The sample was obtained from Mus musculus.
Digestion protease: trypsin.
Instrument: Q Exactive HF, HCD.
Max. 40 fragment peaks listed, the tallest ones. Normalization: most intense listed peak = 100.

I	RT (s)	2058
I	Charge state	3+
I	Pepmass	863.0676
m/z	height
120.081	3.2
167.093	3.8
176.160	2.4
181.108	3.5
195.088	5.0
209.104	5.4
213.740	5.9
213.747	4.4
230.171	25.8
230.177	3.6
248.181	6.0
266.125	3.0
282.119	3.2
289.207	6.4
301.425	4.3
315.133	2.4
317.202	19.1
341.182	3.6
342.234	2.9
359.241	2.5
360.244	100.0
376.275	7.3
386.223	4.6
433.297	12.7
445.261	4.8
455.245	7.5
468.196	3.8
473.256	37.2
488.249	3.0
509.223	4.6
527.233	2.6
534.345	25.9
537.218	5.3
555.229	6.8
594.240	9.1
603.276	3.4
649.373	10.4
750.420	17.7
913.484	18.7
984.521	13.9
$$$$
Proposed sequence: [TMT6plex]-SC[Trioxidation]SGVM[Oxidation]EFSTSGHAYTDTGK[TMT6plex]
Assignment confidence: 85%
Lower-ranked matches: none
Mods: a TMT 6/10/11-plex tag on the N-terminus, trioxidation on C2, oxidation on M6 and a TMT 6/10/11-plex tag on K20; Monoisotopic mass: 2586.1620 Da; Mass error: +7.3 ppm; Cleavages seen: 10 of 19; Protein match: Non-selective voltage-gated ion channel VDAC3 (Vdac3, Q5EBQ0); Position in protein: 35-54; Taxon: Mus musculus; Neutral mass: 2586.181 Da; Stretches of unproven order: G4-H13
Ion assignments: 376.28 is y1 | 433.30 is y2 | 534.35 is y3 | 649.37 is y4 | 750.42 is y5 | 913.48 is y6 | 984.52 is y7 | 317.20 is b1 | 468.20 is b2 | 555.23 is b3 | 537.22 is b3-H2O | 594.24 is b4-H2O | 289.21 is a1 | 527.23 is a3 | 266.13 is internal GHA | 282.12 is internal SGH | 120.08 is immonium F | 230.17 is cleaved tag